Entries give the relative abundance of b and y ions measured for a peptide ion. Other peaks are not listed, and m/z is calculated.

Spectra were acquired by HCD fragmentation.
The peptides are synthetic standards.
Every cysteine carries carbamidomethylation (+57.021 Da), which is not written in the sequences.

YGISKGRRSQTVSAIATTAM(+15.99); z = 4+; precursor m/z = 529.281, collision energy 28
166.053 100% y1
221.092 2% b2
237.090 31% y2
338.138 6% y3
412.227 1% b11(3+)
439.186 2% y4
445.249 3% b12(3+)
474.260 3% b13(3+)
497.939 11% b14(3+)
535.634 8% b15(3+)
559.313 21% b16(3+)
592.995 4% b17(3+)
606.325 7% b6
617.836 2% b11(2+)
650.357 2% b19(3+)
667.370 5% b12(2+)
710.886 8% b13(2+)
746.405 59% b14(2+)
802.947 55% b15(2+)
838.466 41% b16(2+)
888.989 9% b17(2+)
939.513 6% b18(2+)

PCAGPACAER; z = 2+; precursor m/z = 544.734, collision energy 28
258.091 61% b2
329.128 25% b3
386.149 14% b4
496.208 29% y9(2+)
703.319 40% y6
760.341 71% y7
831.378 100% y8

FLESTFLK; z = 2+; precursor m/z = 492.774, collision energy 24
147.113 7% y1
260.197 3% y2
261.160 33% b2
390.202 4% b3
407.265 2% y3
419.239 3% y7(2+)
508.313 3% y4
578.282 2% b5
595.345 19% y5
724.388 100% y6
837.472 18% y7